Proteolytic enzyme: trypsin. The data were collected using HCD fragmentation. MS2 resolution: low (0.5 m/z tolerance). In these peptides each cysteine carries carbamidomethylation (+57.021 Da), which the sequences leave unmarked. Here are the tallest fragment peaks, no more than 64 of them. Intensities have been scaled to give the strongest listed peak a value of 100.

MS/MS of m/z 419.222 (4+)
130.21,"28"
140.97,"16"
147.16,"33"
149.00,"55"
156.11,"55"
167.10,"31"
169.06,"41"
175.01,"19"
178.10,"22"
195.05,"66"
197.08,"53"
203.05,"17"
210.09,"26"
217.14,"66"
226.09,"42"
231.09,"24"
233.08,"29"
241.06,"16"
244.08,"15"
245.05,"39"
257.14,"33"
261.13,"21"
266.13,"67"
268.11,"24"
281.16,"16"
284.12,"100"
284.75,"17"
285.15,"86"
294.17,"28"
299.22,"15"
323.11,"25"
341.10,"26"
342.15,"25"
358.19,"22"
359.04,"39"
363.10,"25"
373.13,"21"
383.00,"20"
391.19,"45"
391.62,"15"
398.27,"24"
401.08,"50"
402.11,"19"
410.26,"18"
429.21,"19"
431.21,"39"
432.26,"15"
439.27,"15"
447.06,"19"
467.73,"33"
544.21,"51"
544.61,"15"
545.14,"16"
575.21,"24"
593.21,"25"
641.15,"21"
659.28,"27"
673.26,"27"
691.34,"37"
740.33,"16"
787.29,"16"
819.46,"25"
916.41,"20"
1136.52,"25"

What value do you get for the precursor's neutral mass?
1672.859 Da, from (m/z − 1.00728) × 4.

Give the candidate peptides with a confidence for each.
#1 VPPPFSDDKFIFHK (99%)

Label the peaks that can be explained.
147.16 -> y1; 284.12 -> y2; 431.21 -> y3; 544.21 -> y4; 691.34 -> y5; 819.46 -> y6; 410.26 -> y6++; 467.73 -> y7++; 1136.52 -> y9; 197.08 -> b2; 294.17 -> b3; 391.19 -> b4; 740.33 -> b7; 169.06 -> a2; 266.13 -> a3 or y2-H2O; 432.26 -> y3 isotope